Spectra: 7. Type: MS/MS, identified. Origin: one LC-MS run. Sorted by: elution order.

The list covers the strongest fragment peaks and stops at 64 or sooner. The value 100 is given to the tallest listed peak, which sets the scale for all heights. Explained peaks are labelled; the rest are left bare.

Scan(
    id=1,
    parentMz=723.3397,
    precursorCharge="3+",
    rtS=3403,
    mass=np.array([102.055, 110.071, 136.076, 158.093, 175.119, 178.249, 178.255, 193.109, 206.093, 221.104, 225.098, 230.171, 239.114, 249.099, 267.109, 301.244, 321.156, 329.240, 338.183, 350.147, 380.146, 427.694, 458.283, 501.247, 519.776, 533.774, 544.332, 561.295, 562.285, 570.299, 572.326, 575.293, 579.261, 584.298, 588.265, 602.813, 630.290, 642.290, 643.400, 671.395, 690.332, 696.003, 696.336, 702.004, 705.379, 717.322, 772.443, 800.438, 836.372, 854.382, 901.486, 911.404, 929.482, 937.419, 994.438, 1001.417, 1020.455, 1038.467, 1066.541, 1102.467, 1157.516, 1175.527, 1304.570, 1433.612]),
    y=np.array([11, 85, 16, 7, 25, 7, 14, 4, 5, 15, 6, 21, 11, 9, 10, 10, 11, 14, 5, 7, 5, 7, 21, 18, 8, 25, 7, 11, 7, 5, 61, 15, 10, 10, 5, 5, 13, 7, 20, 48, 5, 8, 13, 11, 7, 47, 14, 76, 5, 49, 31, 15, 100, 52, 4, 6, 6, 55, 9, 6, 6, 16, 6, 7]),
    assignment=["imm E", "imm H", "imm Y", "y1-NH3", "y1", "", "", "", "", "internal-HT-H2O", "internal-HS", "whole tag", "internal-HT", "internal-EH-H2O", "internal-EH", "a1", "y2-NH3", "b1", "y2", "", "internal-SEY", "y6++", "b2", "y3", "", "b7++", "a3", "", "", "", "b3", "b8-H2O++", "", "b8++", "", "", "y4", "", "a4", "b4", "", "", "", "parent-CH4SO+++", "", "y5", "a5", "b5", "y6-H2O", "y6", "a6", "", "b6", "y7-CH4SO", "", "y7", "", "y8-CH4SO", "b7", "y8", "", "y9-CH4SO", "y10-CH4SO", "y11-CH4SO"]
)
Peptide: [TMT6plex]-VENVEEHTM[Oxidation]HSEYYR
Estimated probability: 0.99
Modified residues: a TMT 6/10/11-plex tag on the N-terminus and oxidation on M9 | Matched intensity: 86% | Bond coverage: 14 of 14 | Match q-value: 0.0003 | Residues whose order the peaks leave open: none

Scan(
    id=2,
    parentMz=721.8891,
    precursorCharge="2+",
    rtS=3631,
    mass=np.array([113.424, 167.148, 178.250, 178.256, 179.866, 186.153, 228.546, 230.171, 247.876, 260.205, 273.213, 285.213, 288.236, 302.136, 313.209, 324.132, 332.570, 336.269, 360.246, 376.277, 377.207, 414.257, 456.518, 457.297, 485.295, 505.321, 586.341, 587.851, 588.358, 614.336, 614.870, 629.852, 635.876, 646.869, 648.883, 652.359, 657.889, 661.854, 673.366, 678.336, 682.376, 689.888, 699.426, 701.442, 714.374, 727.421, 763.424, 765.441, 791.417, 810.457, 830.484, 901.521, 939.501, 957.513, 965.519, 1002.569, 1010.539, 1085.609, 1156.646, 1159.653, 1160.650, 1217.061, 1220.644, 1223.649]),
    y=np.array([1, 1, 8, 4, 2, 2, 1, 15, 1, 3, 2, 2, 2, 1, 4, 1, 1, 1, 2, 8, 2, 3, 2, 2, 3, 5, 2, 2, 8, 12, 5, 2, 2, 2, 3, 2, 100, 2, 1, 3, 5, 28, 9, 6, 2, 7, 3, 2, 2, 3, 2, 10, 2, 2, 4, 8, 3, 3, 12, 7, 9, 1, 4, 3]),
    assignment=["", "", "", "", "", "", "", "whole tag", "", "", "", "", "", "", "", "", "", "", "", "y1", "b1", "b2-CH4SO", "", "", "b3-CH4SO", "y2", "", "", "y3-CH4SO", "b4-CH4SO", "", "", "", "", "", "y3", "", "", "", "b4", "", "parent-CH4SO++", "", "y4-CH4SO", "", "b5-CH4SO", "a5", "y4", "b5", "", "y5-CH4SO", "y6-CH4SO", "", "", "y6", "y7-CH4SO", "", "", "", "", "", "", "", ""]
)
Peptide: [TMT6plex]-M[Oxidation]TAEIM[Oxidation]EK[TMT6plex]
Estimated probability: 0.90
Modified residues: a TMT 6/10/11-plex tag on the N-terminus, oxidation on M1, oxidation on M6 and a TMT 6/10/11-plex tag on K8 | Matched intensity: 37% | Bond coverage: 6 of 7 | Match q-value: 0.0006 | Residues whose order the peaks leave open: A3-E4

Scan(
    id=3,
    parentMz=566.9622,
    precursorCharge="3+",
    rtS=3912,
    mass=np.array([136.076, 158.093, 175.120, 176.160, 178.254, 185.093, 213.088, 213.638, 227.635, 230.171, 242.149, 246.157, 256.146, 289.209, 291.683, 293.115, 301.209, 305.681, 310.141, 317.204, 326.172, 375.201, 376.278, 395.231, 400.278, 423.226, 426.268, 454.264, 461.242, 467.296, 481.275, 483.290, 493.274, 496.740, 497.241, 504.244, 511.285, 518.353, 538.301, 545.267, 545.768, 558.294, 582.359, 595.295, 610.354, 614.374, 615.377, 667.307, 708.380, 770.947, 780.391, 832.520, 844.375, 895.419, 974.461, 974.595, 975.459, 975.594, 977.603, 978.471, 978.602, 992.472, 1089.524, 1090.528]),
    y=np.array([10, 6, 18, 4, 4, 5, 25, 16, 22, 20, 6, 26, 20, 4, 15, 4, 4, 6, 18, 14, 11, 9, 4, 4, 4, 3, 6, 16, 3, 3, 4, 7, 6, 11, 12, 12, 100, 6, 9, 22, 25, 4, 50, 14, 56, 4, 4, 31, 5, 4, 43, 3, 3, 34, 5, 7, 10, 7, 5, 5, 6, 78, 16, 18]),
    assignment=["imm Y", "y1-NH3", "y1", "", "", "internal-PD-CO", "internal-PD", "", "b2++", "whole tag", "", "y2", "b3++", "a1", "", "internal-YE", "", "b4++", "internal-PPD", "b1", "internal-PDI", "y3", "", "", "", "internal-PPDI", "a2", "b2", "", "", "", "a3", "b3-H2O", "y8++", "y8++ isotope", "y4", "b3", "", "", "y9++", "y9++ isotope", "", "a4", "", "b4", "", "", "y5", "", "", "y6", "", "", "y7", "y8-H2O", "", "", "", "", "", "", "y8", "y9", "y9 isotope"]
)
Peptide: [TMT6plex]-SHGVPPDIYEEAR
Estimated probability: 0.99
Modified residues: a TMT 6/10/11-plex tag on the N-terminus | Matched intensity: 82% | Bond coverage: 12 of 12 | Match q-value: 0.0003 | Residues whose order the peaks leave open: none

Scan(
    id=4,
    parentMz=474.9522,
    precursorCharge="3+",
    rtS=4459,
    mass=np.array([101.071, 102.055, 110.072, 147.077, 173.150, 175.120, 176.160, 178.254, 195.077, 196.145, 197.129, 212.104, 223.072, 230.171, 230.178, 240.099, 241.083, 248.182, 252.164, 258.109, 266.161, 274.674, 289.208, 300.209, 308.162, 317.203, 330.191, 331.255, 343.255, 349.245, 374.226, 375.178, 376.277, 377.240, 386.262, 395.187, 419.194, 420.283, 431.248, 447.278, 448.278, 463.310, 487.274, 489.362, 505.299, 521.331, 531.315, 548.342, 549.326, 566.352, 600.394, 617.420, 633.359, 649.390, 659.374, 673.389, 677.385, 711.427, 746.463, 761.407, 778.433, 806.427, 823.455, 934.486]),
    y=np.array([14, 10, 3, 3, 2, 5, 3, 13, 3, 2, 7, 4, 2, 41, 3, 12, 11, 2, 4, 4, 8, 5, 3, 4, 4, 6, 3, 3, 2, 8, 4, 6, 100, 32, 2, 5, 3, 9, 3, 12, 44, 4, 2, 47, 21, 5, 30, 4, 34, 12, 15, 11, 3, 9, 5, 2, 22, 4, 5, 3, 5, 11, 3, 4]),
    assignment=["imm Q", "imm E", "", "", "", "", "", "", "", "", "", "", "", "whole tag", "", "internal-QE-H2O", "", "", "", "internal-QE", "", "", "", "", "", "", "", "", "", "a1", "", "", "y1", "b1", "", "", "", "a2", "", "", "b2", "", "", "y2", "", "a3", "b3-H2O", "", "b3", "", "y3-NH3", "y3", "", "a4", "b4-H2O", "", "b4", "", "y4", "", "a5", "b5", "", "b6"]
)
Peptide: [TMT6plex]-FATQEQIK[TMT6plex]
Estimated probability: 0.99
Modified residues: a TMT 6/10/11-plex tag on the N-terminus and a TMT 6/10/11-plex tag on K8 | Matched intensity: 70% | Bond coverage: 7 of 7 | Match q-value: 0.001 | Residues whose order the peaks leave open: none

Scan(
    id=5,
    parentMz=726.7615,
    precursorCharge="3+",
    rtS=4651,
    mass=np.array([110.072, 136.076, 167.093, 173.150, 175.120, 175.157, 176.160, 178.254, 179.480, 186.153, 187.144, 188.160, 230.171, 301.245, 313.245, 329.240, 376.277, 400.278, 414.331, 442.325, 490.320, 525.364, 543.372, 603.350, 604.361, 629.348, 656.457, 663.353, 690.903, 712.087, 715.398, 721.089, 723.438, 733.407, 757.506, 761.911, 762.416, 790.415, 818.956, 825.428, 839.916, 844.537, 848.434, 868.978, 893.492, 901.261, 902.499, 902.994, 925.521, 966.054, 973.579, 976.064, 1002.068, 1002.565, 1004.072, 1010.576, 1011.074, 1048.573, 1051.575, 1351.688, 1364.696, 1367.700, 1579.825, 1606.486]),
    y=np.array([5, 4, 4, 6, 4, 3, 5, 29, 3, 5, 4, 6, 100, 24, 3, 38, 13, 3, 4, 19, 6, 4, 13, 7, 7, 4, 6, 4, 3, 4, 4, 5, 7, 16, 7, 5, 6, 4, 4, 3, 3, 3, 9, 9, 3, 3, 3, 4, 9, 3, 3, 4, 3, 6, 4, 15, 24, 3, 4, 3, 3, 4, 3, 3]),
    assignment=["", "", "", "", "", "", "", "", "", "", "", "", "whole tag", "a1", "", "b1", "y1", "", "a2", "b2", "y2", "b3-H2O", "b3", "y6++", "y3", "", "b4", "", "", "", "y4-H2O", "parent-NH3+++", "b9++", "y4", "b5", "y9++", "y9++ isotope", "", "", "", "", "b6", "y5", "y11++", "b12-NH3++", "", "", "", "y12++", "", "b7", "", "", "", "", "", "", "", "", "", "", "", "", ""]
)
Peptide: [TMT6plex]-VITLTSEK[TMT6plex]DENNK[TMT6plex]
Estimated probability: 0.99
Modified residues: a TMT 6/10/11-plex tag on the N-terminus, a TMT 6/10/11-plex tag on K8 and a TMT 6/10/11-plex tag on K13 | Matched intensity: 61% | Bond coverage: 12 of 12 | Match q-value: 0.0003 | Residues whose order the peaks leave open: none

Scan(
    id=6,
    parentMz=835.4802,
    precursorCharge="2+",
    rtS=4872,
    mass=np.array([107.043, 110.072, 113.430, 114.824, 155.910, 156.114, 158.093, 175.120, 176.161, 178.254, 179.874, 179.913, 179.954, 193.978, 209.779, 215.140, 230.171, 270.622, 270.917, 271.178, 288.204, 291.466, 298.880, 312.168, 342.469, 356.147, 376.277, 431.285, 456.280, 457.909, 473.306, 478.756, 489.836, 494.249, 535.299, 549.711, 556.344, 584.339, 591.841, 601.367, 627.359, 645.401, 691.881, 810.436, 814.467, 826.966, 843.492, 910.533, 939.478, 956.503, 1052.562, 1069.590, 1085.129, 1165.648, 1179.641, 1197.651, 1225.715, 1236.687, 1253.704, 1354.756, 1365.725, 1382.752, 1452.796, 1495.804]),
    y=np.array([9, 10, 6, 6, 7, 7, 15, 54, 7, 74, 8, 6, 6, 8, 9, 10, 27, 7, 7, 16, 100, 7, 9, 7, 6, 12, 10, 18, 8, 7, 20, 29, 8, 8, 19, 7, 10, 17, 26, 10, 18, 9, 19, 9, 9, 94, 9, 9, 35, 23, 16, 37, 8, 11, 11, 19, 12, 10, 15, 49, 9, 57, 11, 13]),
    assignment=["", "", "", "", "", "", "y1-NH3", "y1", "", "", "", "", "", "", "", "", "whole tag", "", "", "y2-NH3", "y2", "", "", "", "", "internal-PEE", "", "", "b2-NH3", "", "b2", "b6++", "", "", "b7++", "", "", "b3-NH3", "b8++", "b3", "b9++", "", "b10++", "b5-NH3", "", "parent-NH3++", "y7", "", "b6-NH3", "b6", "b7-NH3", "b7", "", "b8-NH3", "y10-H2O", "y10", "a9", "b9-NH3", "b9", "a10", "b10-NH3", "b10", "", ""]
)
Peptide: [TMT6plex]-SRQPEEILAEIR
Estimated probability: 0.99
Modified residues: a TMT 6/10/11-plex tag on the N-terminus | Matched intensity: 70% | Bond coverage: 9 of 11 | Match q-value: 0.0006 | Residues whose order the peaks leave open: S1-R2, P4-E5

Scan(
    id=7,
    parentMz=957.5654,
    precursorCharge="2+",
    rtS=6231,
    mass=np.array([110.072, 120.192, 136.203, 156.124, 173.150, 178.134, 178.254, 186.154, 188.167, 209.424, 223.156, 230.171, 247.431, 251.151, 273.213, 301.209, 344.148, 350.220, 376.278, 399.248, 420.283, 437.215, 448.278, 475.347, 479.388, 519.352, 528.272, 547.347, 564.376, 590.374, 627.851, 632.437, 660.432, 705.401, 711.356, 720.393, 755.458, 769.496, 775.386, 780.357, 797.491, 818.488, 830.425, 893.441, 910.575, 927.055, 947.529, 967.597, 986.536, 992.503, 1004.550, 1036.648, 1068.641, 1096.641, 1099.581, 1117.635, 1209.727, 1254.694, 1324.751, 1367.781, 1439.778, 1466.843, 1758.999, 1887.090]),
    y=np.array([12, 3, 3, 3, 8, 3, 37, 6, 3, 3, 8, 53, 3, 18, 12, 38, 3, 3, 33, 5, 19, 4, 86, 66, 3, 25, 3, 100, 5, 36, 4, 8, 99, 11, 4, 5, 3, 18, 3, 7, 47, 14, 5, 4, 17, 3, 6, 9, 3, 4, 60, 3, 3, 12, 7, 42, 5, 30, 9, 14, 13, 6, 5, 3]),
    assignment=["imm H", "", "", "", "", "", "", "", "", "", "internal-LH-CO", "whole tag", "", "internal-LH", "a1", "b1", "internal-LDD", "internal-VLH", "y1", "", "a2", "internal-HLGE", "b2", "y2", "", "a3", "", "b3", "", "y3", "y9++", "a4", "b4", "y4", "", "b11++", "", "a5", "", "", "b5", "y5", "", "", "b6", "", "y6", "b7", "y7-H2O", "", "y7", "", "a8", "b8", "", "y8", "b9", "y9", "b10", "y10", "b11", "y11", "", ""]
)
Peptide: [TMT6plex]-AFVLHLGELDDVK[TMT6plex]
Estimated probability: 0.99
Modified residues: a TMT 6/10/11-plex tag on the N-terminus and a TMT 6/10/11-plex tag on K13 | Matched intensity: 87% | Bond coverage: 12 of 12 | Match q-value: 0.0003 | Residues whose order the peaks leave open: none

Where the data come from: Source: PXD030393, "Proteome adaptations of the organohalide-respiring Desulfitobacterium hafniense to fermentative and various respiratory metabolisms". The sample analysed here came from Desulfitobacterium hafniense DCB-2. Sample conditions: strain: DCB-2; material: cells; extract: OFF-Gel peptide fraction; fraction: 03. Proteins were subjected to digestion with trypsin. Peptides were fragmented with HCD and the spectra were recorded on Orbitrap Fusion Lumos.